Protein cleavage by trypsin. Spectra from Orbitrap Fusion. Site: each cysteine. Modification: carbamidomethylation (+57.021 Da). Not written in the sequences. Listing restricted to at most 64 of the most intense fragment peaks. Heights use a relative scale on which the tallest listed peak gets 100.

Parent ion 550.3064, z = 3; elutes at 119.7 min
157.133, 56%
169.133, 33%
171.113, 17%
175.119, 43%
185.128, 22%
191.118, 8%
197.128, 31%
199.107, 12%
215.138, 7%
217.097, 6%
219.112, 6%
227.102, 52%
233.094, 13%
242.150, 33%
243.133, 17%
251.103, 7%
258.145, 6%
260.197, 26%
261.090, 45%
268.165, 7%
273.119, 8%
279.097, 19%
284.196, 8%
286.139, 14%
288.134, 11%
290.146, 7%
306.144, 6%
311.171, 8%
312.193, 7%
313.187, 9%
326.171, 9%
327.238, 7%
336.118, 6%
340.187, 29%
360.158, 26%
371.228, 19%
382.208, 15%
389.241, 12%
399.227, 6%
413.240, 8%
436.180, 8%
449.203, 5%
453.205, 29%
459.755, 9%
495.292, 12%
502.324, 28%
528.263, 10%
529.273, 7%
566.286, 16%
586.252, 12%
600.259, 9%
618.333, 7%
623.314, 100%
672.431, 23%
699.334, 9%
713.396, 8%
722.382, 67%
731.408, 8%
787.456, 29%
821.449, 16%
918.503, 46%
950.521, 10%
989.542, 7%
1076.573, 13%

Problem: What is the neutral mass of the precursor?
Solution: In daltons, 1647.897, from (m/z − 1.00728) × 3.

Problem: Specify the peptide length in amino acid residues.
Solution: 16 residues in total.

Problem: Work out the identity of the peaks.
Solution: [(157.133, "a2+"), (169.133, "internal PV-CO"), (171.113, "internal IG"), (175.119, "y1+"), (185.128, "b2+"), (191.118, "internal AF-CO"), (197.128, "internal PV"), (219.112, "internal AF"), (242.150, "b3+"), (251.103, "internal YD-CO"), (268.165, "internal APV"), (273.119, "y2-NH3+"), (279.097, "internal YD"), (284.196, "internal IGL"), (288.134, "internal AFS-H2O"), (290.146, "y2+"), (306.144, "internal AFS"), (436.180, "y3-NH3+"), (449.203, "internal GLYD"), (453.205, "y3+"), (459.755, "y8++"), (623.314, "y5+"), (713.396, "b8-H2O+"), (722.382, "y6+"), (731.408, "b8+"), (821.449, "y7+"), (918.503, "y8+"), (989.542, "y9+"), (1076.573, "y10+")]

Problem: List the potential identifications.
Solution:
1. AIGLAFSAPVVGLYDR: very strong, 99%
Probably mixed in: MEVPEIYDGIIEIK [z=3] - y2+ 260.197, b2+ 261.090, b3+ 360.158, y3+ 389.241, y4+ 502.324, b5+ 586.252, y6+ 672.431, b6+ 699.334, y7+ 787.456, y8+ 950.521